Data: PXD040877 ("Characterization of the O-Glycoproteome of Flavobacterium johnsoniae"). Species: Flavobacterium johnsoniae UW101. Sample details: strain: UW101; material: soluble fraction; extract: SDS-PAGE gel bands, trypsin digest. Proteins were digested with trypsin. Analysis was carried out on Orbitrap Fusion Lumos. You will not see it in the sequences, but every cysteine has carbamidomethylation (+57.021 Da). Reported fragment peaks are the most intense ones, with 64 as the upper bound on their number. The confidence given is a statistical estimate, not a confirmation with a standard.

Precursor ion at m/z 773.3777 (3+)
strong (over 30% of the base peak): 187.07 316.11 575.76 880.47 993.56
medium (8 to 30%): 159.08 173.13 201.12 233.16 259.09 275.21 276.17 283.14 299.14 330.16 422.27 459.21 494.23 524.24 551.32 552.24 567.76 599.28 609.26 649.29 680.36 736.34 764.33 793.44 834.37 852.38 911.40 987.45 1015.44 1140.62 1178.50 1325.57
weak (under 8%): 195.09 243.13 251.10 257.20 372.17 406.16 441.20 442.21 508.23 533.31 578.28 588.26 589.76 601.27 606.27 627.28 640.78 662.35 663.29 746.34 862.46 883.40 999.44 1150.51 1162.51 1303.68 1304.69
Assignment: GEEVHGKDYYFISLEEFKK
Certainty: 0.99
Alternatives: -
Modifications: none
Elemental formula: C108H156N24O33
Monoisotopic mass: 2317.1267 Da
Intensity explained: 75%
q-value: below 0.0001
Source protein: Guanylate kinase (gmk, A5FLY8)
Position in protein: 45-63
Taxon: Flavobacterium johnsoniae
Observed mass: 2317.111 Da
Order taken from the database: G1-E2, V4-H5, K7-D8
Peaks accounted for: a2 (159.08) | int(IS-CO) (173.13) | b2 (187.07) | int(HG) (195.09) | int(IS) (201.12) | int(LE) (243.13) | y2-H2O (257.20) | int(EE) (259.09) | y2 (275.21) | int(FK) (276.17) | b3 (316.11) | int(SLE) (330.16) | int(LEE) (372.17) | int(EEF) (406.16) | y3 (422.27) | int(SLEE) (459.21) | b9²⁺ (508.23) | a5 (524.24) | y4-H2O (533.31) | y4 (551.32) | b5 (552.24) | b10²⁺ (589.76) | b6 (609.26) | y5-H2O (662.35) | b11²⁺ (663.29) | y5 (680.36) | y6 (793.44) | b8-H2O (834.37) | b8 (852.38) | y7-H2O (862.46) | y7 (880.47) | a9 (987.45) | y8 (993.56) | b9 (1015.44) | y9 (1140.62) | a10 (1150.51) | b10 (1178.50) | y10 (1303.68) | y10 13C (1304.69) | b11 (1325.57)